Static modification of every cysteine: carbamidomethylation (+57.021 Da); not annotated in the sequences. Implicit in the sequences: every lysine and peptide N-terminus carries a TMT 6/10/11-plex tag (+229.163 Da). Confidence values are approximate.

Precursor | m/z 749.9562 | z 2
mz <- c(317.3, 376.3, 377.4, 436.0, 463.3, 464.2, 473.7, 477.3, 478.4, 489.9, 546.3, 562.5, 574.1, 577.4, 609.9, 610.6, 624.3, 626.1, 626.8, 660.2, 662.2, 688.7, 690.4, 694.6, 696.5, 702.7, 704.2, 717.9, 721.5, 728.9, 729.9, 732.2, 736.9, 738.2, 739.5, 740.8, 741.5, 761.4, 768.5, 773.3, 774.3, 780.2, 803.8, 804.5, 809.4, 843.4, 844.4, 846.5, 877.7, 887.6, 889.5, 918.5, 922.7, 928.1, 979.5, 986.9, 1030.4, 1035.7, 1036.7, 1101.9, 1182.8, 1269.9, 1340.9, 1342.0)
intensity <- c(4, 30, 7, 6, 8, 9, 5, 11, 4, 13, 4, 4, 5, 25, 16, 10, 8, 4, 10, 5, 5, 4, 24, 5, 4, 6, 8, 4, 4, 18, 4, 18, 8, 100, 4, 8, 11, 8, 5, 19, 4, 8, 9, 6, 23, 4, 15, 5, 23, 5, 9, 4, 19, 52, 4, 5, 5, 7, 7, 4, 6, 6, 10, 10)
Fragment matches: b1 = 317.3; y1 = 376.3; y1 M+1 = 377.4; y2 = 463.3; b2 = 464.2; b3 = 577.4; y3 = 610.6; b4 = 690.4; y4-NH3 = 721.5; y4 = 738.2; parent-H2O^2 = 740.8; b5 = 761.4; y5 = 809.4; b6 = 889.5; y6 = 922.7; y7 = 1035.7; b7 = 1036.7; y8 = 1182.8
Match: SFLLAQFSK
Estimated probability: 0.99
PTMs: only the fixed ones
Chemical formula: C66[13C]8H117N13[15N]2O17
Error: +1.2 ppm
Matched intensity: 44%
From protein: DNA double-strand break repair Rad50 ATPase (PAPYR_5885, A0ABQ8UKV2)
Species: Paratrimastix pyriformis
Measured neutral mass: 1497.898 Da

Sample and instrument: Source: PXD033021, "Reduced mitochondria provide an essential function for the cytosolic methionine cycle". Organism of origin: Paratrimastix pyriformis. Conditions of this sample: material: cells; tmt channels: differential centrifugation subcellular fractions (LOPIT). For digestion, trypsin was used. MS/MS on Orbitrap Fusion, fragmentation by CID. Fragment m/z values are accurate only to about 0.5.